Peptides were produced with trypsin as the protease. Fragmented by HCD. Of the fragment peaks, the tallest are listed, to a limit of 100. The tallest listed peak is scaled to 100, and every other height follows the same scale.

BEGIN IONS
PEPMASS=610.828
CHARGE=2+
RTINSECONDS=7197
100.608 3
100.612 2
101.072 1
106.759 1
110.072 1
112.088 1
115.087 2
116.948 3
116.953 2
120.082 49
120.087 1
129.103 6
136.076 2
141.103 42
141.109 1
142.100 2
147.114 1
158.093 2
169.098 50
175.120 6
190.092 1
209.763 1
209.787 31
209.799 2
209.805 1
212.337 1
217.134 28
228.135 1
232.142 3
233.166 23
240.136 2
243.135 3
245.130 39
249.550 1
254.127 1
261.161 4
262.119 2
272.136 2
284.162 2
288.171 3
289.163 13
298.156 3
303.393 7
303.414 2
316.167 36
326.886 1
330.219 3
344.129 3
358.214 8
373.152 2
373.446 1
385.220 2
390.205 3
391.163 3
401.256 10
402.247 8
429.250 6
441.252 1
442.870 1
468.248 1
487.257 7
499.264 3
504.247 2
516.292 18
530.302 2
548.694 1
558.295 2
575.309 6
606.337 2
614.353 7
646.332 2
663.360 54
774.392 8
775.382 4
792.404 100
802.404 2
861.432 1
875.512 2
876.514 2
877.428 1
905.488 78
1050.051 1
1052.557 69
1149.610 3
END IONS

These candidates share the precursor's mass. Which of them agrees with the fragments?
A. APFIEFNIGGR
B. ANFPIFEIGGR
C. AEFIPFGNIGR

Answer: A

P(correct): 0.99
Assigned peaks: 175.12 (y1+ +R) | 232.14 (y2+ +G) | 289.16 (y3+ +G) | 402.25 (y4+ +I) | 516.29 (y5+ +N) | 663.36 (y6+ +F) | 792.40 (y7+ +E) | 905.49 (y8+ +I) | 1052.56 (y9+ +F) | 1149.61 (y10+ +P) | 575.31 (y10++) | 169.10 (b2+ +AP) | 316.17 (b3+ +F) | 429.25 (b4+ +I) | 558.30 (b5+ +E) | 158.09 (y1-NH3+) | 272.14 (y3-NH3+) | 385.22 (y4-NH3+) | 499.26 (y5-NH3+) | 646.33 (y6-NH3+) | 774.39 (y7-H2O+) | 775.38 (y7-NH3+) | 298.16 (b3-H2O+) | 141.10 (a2+) | 288.17 (a3+) | 401.26 (a4+) | 530.30 (a5+) | 217.13 (internal-PF-CO) | 228.14 (internal-NI) | 233.17 (internal-FI-CO) | 243.14 (internal-IE) | 245.13 (internal-PF) | 261.16 (internal-FI) | 262.12 (internal-FN) | 358.21 (internal-PFI) | 373.15 (internal-EFN-H2O) | 390.21 (internal-FIE) | 391.16 (internal-EFN) | 487.26 (internal-PFIE) | 504.25 (internal-IEFN) | 112.09 (Imm-R-NH3) | 120.08 (Imm-F)